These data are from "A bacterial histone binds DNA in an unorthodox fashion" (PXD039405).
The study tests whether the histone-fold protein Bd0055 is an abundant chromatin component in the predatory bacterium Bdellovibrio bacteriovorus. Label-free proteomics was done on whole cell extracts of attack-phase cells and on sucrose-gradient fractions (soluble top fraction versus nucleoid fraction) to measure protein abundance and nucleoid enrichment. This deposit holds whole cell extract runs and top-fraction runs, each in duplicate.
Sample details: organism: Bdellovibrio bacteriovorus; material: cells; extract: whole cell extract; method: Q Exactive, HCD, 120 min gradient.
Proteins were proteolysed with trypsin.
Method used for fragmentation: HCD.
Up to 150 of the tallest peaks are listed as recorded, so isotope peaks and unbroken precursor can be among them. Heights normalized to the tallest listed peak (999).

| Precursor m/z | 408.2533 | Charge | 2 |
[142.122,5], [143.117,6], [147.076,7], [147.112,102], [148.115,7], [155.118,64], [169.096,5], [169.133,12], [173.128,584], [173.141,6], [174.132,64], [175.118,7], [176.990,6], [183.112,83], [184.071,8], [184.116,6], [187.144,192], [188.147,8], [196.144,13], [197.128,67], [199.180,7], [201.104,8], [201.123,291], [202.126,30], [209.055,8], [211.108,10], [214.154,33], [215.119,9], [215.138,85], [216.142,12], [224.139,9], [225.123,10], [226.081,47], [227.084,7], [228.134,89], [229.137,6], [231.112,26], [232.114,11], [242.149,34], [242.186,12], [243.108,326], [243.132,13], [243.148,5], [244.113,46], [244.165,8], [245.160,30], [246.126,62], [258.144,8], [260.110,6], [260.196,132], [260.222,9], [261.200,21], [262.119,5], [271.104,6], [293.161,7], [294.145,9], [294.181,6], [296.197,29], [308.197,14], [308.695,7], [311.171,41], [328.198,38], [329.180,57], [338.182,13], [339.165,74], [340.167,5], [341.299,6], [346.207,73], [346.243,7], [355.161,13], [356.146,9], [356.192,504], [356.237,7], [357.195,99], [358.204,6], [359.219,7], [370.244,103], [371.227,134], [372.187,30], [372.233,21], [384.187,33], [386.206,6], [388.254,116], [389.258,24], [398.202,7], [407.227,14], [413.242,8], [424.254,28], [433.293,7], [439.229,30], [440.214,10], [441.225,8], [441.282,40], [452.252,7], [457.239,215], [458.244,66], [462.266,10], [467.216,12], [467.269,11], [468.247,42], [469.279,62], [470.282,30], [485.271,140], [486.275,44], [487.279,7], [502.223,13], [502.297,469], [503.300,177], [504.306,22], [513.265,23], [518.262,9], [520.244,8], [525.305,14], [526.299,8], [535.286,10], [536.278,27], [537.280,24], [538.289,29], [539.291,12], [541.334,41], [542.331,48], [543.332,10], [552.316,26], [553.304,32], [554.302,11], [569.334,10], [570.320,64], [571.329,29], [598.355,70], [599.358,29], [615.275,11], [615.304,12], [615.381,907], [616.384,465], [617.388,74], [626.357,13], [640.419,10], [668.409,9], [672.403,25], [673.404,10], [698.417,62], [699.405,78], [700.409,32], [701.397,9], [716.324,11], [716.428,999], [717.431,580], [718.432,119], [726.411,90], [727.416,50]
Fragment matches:
147.11  y1 +K
260.20  y2 +I
388.25  y3 +Q
502.30  y4 +N
615.38  y5 +L
308.20  y5++
716.43  y6 +T
201.12  b2 +VT
242.19  y2-H2O
370.24  y3-H2O
371.23  y3-NH3
485.27  y4-NH3
598.36  y5-NH3
698.42  y6-H2O
699.41  y6-NH3
183.11  b2-H2O
296.20  b3-H2O
173.13  a2
187.14  internal TL-CO
197.13  internal TL-H2O
214.15  internal QI-CO
215.14  internal TL
228.13  internal LN
242.15  internal QI
243.11  internal NQ
311.17  internal TLN-H2O
329.18  internal TLN
356.19  internal LNQ
457.24  internal TLNQ
469.28  internal LNQI
148.12  y1 isotope
174.13  a2 isotope
184.12  b2-H2O isotope
188.15  internal TL-CO isotope
202.13  b2 isotope
216.14  internal TL isotope
229.14  internal LN isotope
244.11  internal NQ isotope
261.20  y2 isotope
357.20  internal LNQ isotope
372.23  y3-NH3 isotope
389.26  y3 isotope
458.24  internal TLNQ isotope
470.28  internal LNQI isotope
486.28  y4-NH3 isotope
487.28  y4-NH3 2nd isotope
503.30  y4 isotope
504.31  y4 2nd isotope
599.36  y5-NH3 isotope
616.38  y5 isotope
617.39  y5 2nd isotope
700.41  y6-NH3 isotope
717.43  y6 isotope
718.43  y6 2nd isotope
Possible identities: {"VTLNQIK": "99%"}
Modified residues: none
Theoretical neutral mass: 814.4913 Da
Share of listed intensity explained: 82%
Bonds covered: 6 of 6
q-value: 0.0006
Source protein: Trigger factor (tig, Q6MH01)
Residues whose order the peaks leave open: none